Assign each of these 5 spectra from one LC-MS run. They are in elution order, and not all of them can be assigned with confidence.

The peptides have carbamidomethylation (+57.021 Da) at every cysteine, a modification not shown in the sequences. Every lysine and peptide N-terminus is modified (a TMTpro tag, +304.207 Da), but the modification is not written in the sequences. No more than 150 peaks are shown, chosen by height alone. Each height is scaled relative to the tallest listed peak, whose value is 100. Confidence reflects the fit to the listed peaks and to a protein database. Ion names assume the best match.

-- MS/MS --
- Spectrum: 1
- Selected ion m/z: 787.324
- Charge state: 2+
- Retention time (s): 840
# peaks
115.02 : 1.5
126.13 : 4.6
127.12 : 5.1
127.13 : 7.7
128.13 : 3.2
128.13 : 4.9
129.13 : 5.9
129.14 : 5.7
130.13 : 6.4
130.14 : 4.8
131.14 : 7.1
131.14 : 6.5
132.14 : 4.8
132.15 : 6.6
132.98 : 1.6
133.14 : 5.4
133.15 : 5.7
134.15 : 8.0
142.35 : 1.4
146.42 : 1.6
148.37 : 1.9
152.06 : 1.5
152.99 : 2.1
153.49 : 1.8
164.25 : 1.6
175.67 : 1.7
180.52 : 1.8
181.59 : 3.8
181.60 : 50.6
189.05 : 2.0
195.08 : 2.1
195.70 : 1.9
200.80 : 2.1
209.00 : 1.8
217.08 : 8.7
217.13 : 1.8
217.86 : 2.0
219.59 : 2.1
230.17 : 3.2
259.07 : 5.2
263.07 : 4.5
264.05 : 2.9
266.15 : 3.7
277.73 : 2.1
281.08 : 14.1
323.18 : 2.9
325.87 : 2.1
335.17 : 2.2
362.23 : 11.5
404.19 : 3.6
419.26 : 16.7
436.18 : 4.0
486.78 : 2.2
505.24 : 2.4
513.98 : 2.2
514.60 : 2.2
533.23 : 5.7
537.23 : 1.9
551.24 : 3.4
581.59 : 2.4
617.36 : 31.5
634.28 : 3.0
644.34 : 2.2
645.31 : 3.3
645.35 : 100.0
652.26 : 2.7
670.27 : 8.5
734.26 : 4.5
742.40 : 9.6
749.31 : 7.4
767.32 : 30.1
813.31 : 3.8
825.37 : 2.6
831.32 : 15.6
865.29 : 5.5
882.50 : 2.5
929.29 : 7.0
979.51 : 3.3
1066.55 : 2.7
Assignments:
reporter ion 126.13
reporter ion 127.12
reporter ion 127.13
reporter ion 128.13
reporter ion 128.13
reporter ion 129.13
reporter ion 129.14
reporter ion 130.13
reporter ion 130.14
reporter ion 131.14
reporter ion 131.14
reporter ion 132.14
reporter ion 132.15
reporter ion 133.14
reporter ion 133.15
reporter ion 134.15
y2-CH4SO 217.08
y2-H2O 263.07
int(PPA) 266.15
y2 281.08
b1 362.23
b2 419.26
a4 617.36
b4 645.35
y7-H3PO4 734.26
b5 742.40
y8-H3PO4 831.32
y8-CH4SO 865.29
y8 929.29
b8-H3PO4 979.51
b9-H3PO4 1066.55
Proposed peptide: GGPEPPAS(+79.97)SEM(+15.99)D
P(correct): 75%
Other contenders: GGPEPPASS(+79.97)EM(+15.99)D (25%)
Precursor neutral mass: 1572.633 Da

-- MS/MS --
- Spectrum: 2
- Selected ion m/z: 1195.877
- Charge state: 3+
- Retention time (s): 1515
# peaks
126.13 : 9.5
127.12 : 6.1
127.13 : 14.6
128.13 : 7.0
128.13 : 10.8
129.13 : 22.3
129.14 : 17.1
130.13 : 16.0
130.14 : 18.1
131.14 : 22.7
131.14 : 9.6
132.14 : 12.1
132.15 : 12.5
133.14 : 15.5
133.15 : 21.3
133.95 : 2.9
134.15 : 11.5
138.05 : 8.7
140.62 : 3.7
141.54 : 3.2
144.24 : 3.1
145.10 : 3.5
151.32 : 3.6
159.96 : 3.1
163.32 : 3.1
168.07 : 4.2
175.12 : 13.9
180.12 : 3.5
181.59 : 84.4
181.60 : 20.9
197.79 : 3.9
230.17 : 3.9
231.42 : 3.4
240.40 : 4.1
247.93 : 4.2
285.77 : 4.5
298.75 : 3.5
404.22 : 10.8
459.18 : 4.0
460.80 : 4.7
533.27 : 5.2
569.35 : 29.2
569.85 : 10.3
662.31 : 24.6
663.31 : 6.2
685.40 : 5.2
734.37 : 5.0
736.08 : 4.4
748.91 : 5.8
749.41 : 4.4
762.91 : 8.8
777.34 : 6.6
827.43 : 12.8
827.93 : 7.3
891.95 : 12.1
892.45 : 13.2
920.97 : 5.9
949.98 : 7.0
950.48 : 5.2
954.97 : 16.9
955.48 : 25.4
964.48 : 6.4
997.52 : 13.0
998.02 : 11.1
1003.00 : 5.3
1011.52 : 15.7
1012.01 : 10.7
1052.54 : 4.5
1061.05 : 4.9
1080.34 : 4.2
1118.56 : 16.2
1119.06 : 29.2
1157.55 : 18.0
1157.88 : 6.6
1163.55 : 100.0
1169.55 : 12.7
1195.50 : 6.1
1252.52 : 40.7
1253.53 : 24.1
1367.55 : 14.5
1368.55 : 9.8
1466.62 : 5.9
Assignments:
reporter ion 126.13
reporter ion 127.12
reporter ion 127.13
reporter ion 128.13
reporter ion 128.13
reporter ion 129.13
reporter ion 129.14
reporter ion 130.13
reporter ion 130.14
reporter ion 131.14
reporter ion 131.14
reporter ion 132.14
reporter ion 132.15
reporter ion 133.14
reporter ion 133.15
reporter ion 134.15
y1 175.12
y3 404.22
y4 533.27
b4^2+ 569.35
b4^2+ isotope 569.85
y5 662.31
y5 isotope 663.31
b7^2+ 762.91
y6 777.34
b8^2+ 827.43
b8^2+ isotope 827.93
b9^2+ 891.95
b9^2+ isotope 892.45
b11-H3PO4^2+ 954.97
b11-H3PO4^2+ isotope 955.48
b12-H3PO4^2+ 1011.52
b12-H3PO4^2+ isotope 1012.01
b13-H3PO4^2+ 1061.05
b14-H3PO4^2+ 1118.56
b14-H3PO4^2+ isotope 1119.06
y11 1252.52
y11 isotope 1253.53
y12 1367.55
y12 isotope 1368.55
y13 1466.62
Proposed peptide: KREDEEEEEGS(+79.97)IVN(+0.98)GSTTEDEEQTR
P(correct): 90%
Modified residues: phosphorylation on S11 and deamidation on N14 | Cleavages seen: 12 of 24 | Precursor neutral mass: 3584.609 Da | Residues the ladder does not order: K1-D4, G10-I12, G15-E19, Q23-T24

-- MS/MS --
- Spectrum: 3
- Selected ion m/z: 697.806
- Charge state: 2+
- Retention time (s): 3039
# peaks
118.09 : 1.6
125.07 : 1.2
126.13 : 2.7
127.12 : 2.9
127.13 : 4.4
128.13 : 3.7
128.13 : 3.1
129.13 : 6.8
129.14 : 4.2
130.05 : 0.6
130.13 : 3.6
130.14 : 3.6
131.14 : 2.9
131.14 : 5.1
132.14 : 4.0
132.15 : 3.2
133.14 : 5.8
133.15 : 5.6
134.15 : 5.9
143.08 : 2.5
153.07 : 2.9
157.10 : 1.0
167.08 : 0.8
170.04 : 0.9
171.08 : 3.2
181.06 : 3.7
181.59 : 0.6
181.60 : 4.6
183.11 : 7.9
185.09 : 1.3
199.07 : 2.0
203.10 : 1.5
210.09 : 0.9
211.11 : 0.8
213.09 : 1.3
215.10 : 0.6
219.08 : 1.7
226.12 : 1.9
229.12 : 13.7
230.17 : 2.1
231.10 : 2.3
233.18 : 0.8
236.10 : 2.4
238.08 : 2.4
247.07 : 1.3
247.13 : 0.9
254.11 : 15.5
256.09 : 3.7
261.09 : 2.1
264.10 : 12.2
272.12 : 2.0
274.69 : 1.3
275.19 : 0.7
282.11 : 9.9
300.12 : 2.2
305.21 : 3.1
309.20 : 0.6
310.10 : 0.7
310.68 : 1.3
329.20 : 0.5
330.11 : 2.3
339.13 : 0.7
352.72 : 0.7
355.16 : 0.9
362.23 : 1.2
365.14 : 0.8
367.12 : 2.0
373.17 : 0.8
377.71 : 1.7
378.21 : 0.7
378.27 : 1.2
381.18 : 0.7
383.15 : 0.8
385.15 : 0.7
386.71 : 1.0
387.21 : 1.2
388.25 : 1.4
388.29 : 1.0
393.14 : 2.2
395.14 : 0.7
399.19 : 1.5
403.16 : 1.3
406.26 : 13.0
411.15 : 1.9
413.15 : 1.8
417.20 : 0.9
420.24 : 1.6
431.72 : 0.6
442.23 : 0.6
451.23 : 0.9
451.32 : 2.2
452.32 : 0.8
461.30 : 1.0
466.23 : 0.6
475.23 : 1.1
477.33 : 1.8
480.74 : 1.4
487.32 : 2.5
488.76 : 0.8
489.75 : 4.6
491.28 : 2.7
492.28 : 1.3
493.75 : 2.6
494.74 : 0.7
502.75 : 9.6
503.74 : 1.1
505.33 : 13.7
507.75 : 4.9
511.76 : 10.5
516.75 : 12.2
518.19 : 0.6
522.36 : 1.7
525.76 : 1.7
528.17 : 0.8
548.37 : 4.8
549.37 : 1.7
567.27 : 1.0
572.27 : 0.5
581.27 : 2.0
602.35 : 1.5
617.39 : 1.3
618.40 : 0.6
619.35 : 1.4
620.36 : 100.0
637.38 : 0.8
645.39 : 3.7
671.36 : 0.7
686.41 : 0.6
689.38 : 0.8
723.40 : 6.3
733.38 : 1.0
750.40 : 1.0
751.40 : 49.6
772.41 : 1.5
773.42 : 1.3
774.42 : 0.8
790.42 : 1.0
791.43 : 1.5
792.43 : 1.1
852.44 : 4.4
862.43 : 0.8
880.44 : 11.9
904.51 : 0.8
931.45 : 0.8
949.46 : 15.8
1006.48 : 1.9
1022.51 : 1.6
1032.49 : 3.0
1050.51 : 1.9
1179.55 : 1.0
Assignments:
y1 118.09
reporter ion 126.13
reporter ion 127.12
reporter ion 127.13
reporter ion 128.13
reporter ion 128.13
reporter ion 129.13
reporter ion 129.14
reporter ion 130.13
reporter ion 130.14
reporter ion 131.14
reporter ion 131.14
reporter ion 132.14
reporter ion 132.15
reporter ion 133.14
reporter ion 133.15
reporter ion 134.15
int(TE-CO) 203.10
int(TE-H2O) 213.09
int(VD) 215.10
int(DM-CO) 219.08
y2-H2O 229.12
int(TE) 231.10
int(DM) 247.07
y2 247.13
int(ME) 261.09
tag ion 305.21
a1 378.27
b1 406.26
y4-H3PO4 417.20
a2 477.33
b2-H2O 487.32
b2 505.33
b3-H2O 602.35
b3 620.36
a4 723.40
b4-H2O 733.38
b4 751.40
a5 852.44
b5-H2O 862.43
b5 880.44
b6-H3PO4 949.46
b7-H3PO4 1050.51
b8-H3PO4 1179.55
Proposed peptide: TVDMES(+79.97)TEV
P(correct): 98%
Modified residues: phosphorylation on S6 | Cleavages seen: 7 of 8 | Precursor neutral mass: 1393.597 Da | Residues the ladder does not order: S6-T7

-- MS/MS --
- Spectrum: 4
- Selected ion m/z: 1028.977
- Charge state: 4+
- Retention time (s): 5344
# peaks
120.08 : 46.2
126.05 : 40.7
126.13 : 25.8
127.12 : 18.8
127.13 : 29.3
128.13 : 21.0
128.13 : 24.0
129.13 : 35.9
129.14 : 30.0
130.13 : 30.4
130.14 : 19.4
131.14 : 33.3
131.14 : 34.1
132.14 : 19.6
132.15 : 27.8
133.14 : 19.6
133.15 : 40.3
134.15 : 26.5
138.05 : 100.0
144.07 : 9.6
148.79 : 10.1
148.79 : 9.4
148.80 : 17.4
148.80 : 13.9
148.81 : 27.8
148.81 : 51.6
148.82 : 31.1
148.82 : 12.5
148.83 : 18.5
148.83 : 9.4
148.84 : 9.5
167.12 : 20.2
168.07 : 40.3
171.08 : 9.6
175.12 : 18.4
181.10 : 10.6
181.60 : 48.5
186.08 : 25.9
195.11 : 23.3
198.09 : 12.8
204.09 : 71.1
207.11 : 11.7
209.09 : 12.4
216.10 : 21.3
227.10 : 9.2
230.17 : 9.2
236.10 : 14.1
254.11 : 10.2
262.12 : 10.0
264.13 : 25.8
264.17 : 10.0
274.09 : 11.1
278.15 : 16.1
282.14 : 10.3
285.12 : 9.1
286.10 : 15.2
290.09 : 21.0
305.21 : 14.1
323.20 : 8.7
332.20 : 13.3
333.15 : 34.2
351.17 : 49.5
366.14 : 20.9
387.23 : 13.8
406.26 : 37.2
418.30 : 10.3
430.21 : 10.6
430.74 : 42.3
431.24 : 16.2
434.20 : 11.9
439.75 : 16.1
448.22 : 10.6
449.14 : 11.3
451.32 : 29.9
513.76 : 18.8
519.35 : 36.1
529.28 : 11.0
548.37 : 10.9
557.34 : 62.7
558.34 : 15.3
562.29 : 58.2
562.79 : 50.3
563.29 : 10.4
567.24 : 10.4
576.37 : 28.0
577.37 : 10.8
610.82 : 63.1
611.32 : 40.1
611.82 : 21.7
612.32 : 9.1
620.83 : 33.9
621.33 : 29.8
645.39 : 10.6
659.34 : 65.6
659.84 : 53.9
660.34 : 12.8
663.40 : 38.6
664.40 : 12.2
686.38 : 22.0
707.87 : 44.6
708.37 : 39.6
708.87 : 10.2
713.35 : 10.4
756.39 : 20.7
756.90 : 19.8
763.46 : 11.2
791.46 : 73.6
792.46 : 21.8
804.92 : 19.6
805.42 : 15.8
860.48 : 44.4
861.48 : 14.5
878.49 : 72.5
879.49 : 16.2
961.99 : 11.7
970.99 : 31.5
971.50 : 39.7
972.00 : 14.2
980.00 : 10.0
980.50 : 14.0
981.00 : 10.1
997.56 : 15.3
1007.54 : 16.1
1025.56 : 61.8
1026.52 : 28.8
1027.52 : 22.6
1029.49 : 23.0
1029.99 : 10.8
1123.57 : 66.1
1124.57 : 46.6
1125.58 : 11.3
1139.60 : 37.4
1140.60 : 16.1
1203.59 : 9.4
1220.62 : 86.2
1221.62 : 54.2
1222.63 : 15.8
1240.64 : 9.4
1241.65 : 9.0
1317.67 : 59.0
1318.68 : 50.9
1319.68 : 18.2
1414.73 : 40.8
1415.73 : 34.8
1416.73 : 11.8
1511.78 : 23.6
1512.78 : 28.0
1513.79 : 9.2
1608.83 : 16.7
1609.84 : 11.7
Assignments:
immonium F 120.08
reporter ion 126.13
reporter ion 127.12
reporter ion 127.13
reporter ion 128.13
reporter ion 128.13
reporter ion 129.13
reporter ion 129.14
reporter ion 130.13
reporter ion 130.14
reporter ion 131.14
reporter ion 131.14
reporter ion 132.14
reporter ion 132.15
reporter ion 133.14
reporter ion 133.15
reporter ion 134.15
int(PP-CO) 167.12
y1 175.12
int(PP) 195.11
int(SQ-H2O) 198.09
int(EP-H2O) 209.09
int(SQ) 216.10
int(EP) 227.10
int(FN) 262.12
int(PPS-H2O) 264.13
int(PPS) 282.14
tag ion 305.21
b1 406.26
int(PPSS(+79.97)) 449.14
y9^2+ 513.76
b2 519.35
a3 548.37
y5 557.34
y5 isotope 558.34
y10^2+ 562.29
y10^2+ isotope 562.79
y10^2+ 2nd isotope 563.29
int(PPNEE) 567.24
b3 576.37
b3 isotope 577.37
y11^2+ 610.82
y11^2+ isotope 611.32
y11^2+ 2nd isotope 611.82
y11^2+ 3rd isotope 612.32
b4-H2O 645.39
y12^2+ 659.34
y12^2+ isotope 659.84
y12^2+ 2nd isotope 660.34
b4 663.40
b4 isotope 664.40
y6 686.38
y13^2+ 707.87
y13^2+ isotope 708.37
y13^2+ 2nd isotope 708.87
y14^2+ 756.39
y14^2+ isotope 756.90
a5 763.46
b5 791.46
b5 isotope 792.46
y15^2+ 804.92
y15^2+ isotope 805.42
b6-H2O 860.48
b6-H2O isotope 861.48
b6 878.49
b6 isotope 879.49
y19-H3PO4^2+ 980.00
y19-H3PO4^2+ isotope 980.50
y19-H3PO4^2+ 2nd isotope 981.00
a7 997.56
b7-H2O 1007.54
b7 1025.56
y9 1026.52
y9 isotope 1027.52
y10 1123.57
y10 isotope 1124.57
y10 2nd isotope 1125.58
b8 1139.60
b8 isotope 1140.60
y11-NH3 1203.59
y11 1220.62
y11 isotope 1221.62
y11 2nd isotope 1222.63
b9 1240.64
b9 isotope 1241.65
y12 1317.67
y12 isotope 1318.68
y12 2nd isotope 1319.68
y13 1414.73
y13 isotope 1415.73
y13 2nd isotope 1416.73
y14 1511.78
y14 isotope 1512.78
y14 2nd isotope 1513.79
y15 1608.83
y15 isotope 1609.84
Proposed peptide: TLGSQSFNTSDSTMLT(+79.97)PPSS(+79.97)PPPPPPPNEEPATLR picked at isotope +1
P(correct): 20%
Other contenders: TLGSQSFNTS(+79.97)DSTMLTPPSS(+79.97)PPPPPPPNEEPATLR picked at isotope +1 (15%); TLGSQSFNTSDS(+79.97)TMLTPPSS(+79.97)PPPPPPPNEEPATLR picked at isotope +1 (15%); TLGSQSFNTSDST(+79.97)MLTPPSS(+79.97)PPPPPPPNEEPATLR picked at isotope +1 (5%)
Precursor neutral mass: 4111.879 Da (M+1 peak)

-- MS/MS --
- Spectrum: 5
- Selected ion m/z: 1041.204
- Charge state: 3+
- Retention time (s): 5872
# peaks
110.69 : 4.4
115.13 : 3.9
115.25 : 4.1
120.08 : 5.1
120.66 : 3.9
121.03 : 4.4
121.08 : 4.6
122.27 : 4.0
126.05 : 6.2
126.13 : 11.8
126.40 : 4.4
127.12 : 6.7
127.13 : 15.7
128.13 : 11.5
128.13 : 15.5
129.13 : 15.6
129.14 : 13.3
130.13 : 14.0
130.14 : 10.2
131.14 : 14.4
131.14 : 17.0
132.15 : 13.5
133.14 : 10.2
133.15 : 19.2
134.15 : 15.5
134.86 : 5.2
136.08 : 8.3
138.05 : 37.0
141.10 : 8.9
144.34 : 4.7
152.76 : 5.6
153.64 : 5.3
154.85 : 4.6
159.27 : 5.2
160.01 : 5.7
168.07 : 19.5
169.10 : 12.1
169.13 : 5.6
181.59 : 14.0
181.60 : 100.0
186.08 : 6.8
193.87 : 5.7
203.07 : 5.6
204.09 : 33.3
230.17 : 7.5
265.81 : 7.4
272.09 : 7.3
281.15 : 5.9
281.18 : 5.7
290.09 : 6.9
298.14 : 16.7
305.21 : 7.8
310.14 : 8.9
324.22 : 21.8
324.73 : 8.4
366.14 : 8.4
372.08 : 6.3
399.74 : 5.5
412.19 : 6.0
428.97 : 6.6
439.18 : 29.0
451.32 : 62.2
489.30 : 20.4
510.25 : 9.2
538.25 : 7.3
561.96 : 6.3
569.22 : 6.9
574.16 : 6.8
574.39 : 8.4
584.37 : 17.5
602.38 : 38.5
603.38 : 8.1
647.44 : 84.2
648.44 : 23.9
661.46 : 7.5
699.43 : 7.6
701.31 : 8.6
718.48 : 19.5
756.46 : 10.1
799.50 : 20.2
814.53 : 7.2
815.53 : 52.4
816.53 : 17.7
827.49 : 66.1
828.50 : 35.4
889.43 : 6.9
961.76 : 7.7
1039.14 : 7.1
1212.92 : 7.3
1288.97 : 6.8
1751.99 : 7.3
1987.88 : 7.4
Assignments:
reporter ion 126.13
reporter ion 127.12
reporter ion 127.13
reporter ion 128.13
reporter ion 128.13
reporter ion 129.13
reporter ion 129.14
reporter ion 130.13
reporter ion 130.14
reporter ion 131.14
reporter ion 131.14
reporter ion 132.15
reporter ion 133.14
reporter ion 133.15
reporter ion 134.15
immonium Y 136.08
int(AP-CO) 141.10
int(AP) 169.10
int(PAE) 298.14
tag ion 305.21
int(PPD) 310.14
y3^2+ 324.22
y3^2+ isotope 324.73
int(PPDE) 439.18
y1 451.32
b2 489.30
int(PPDEV) 538.25
a3 574.39
b3-H2O 584.37
b3 602.38
b3 isotope 603.38
y3 647.44
y3 isotope 648.44
b4 699.43
int(PPDEVY) 701.31
y4 718.48
b5 756.46
a6 799.50
y5 815.53
y5 isotope 816.53
b6 827.49
b6 isotope 828.50
Proposed peptide: PSLPGAPPDEVYLSDS(+79.97)PAEPAPVK
P(correct): 55%
Other contenders: PSLPGAPPDEVYLS(+79.97)DSPAEPAPVK (20%); PSLPGAPPDEVY(+79.97)LSDSPAEPAPVK (10%)
Precursor neutral mass: 3120.590 Da

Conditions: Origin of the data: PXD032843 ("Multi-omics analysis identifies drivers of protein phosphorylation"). Organism(s): Mus musculus. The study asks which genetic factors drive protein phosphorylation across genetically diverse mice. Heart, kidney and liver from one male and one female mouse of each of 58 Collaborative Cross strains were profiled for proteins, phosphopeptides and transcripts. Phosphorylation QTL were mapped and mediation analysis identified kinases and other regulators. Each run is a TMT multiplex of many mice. Conditions of this sample: strain: Collaborative Cross strains (mixed in multiplex); material: heart; treatment: fasted 6 hours; extract: Fe-NTA phosphopeptide enrichment; multiplexed samples: male and female mice of 58 Collaborative Cross strains plus pooled reference. The proteins underwent trypsin digestion. Tandem mass spectra were obtained by HCD.